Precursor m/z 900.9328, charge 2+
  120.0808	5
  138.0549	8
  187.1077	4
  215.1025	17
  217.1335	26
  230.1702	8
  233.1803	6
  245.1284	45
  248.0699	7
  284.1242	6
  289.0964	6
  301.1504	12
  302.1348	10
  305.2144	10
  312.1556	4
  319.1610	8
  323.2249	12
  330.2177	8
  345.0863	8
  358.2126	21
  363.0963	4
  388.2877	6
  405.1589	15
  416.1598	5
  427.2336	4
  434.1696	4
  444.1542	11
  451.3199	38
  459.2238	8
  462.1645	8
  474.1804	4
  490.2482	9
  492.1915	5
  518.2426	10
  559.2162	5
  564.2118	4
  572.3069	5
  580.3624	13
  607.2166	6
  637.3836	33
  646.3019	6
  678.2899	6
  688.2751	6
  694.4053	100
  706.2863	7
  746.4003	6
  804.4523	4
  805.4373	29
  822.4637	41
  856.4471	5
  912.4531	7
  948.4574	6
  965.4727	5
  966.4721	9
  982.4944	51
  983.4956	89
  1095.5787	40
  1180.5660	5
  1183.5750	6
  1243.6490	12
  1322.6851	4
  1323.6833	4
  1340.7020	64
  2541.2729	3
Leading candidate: VDSC(+57.02)PFIC(+57.02)QGGEK(+304.21)
Confidence: 0.99
Formula: C70[13C]7H122N18[15N]2O25S2
Precursor error: +0.2 ppm
Matched intensity: 65%
Cleavages seen: 11 of 12
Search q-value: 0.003
Organism: Rattus norvegicus
Precursor neutral mass: 1799.851 Da
Explained peaks: 451.3199 (y1 +K(+304.21)) | 580.3624 (y2 +E) | 637.3836 (y3 +G) | 694.4053 (y4 +G) | 822.4637 (y5 +Q) | 982.4944 (y6 +C(+57.02)) | 1095.5787 (y7 +I) | 215.1025 (b2 +VD) | 302.1348 (b3 +S) | 462.1645 (b4 +C(+57.02)) | 559.2162 (b5 +P) | 706.2863 (b6 +F) | 804.4523 (y5-H2O) | 805.4373 (y5-NH3) | 965.4727 (y6-NH3) | 1322.6851 (y9-NH3) | 284.1242 (b3-H2O) | 444.1542 (b4-H2O) | 688.2751 (b6-H2O) | 187.1077 (a2) | 434.1696 (a4) | 678.2899 (a6) | 217.1335 (internal-PF-CO) | 245.1284 (internal-PF) | 248.0699 (internal-SC(+57.02)) | 289.0964 (internal-C(+57.02)Q) | 345.0863 (internal-DSC(+57.02)-H2O) | 358.2126 (internal-PFI) | 363.0963 (internal-DSC(+57.02)) | 405.1589 (internal-C(+57.02)PF) | 492.1915 (internal-SC(+57.02)PF) | 518.2426 (internal-C(+57.02)PFI) | 646.3019 (internal-PFIC(+57.02)Q) | 120.0808 (Imm-F) | 305.2144 (tag ion) | 1323.6833 (y9-NH3+i)

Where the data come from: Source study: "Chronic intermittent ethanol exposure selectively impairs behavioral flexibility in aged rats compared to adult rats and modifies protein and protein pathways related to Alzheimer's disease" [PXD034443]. Taxonomy: Rattus norvegicus. Young adult (8 weeks) and aged (70 weeks) rats received ethanol or water by gavage every other day ten times, then were tested for spatial memory and behavioral flexibility. Hippocampal proteomes and phosphoproteomes were compared between ethanol- and water-treated rats within each age group using TMTpro multiplexing, with one plex per age group fractionated into many runs. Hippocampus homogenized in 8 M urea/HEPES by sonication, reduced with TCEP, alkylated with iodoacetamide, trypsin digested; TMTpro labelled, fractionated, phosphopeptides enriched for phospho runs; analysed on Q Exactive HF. Conditions of this sample: material: hippocampus; time: aged (70 weeks old at start); tmt mix: ethanol gavage and water gavage rats; fraction: 15. The digest was prepared with trypsin. Measurements were performed with Q Exactive HF as the instrument.